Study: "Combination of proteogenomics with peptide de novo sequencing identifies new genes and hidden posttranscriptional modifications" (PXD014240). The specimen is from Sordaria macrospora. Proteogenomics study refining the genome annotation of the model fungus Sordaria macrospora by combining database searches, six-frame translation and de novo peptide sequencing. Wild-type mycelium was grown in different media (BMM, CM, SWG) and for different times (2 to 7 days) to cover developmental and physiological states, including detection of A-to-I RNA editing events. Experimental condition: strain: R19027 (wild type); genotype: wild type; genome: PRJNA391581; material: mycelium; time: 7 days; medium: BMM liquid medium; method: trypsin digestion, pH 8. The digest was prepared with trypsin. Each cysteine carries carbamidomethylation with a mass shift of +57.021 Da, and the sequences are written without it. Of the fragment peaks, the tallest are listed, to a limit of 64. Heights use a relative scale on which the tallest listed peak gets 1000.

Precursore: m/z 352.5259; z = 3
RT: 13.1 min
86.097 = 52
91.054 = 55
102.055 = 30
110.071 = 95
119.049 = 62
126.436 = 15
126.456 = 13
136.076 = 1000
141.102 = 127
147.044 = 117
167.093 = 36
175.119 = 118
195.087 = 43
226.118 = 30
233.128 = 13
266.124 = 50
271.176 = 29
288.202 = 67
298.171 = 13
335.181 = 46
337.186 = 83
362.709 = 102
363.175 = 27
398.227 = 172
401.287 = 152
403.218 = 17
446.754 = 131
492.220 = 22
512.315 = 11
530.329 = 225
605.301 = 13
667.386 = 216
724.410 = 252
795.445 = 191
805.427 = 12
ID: YPAGHEIIR (prob. 0.99)
Formula: C48H74N14O13; Monoisotopic mass: 1054.5560 Da; Error: -0.1 ppm; Cleavages seen: 8 of 8; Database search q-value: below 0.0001; From protein: cAMP-dependent protein kinase regulatory subunit (SMACR_03233, A0A8S9A2G6); Position in protein: 282-290; Organism: Sordaria macrospora; Precursor neutral mass: 1054.556 Da; Order taken from the database: none
Annotated peaks: {"175.119": "y1 +R", "288.202": "y2 +I", "401.287": "y3 +I", "530.329": "y4 +E", "667.386": "y5 +H", "724.410": "y6 +G", "362.709": "y6^2", "795.445": "y7 +A", "398.227": "y7^2", "446.754": "y8^2 +P", "298.171": "y8^3", "271.176": "y2-NH3", "512.315": "y4-H2O", "233.128": "a2", "167.093": "int GH-CO", "195.087": "int GH", "226.118": "int PAG", "266.124": "int AGH", "363.175": "int PAGH", "492.220": "int PAGHE", "605.301": "int PAGHEI", "86.097": "immonium L/I", "102.055": "immonium E", "110.071": "immonium H", "136.076": "immonium Y"}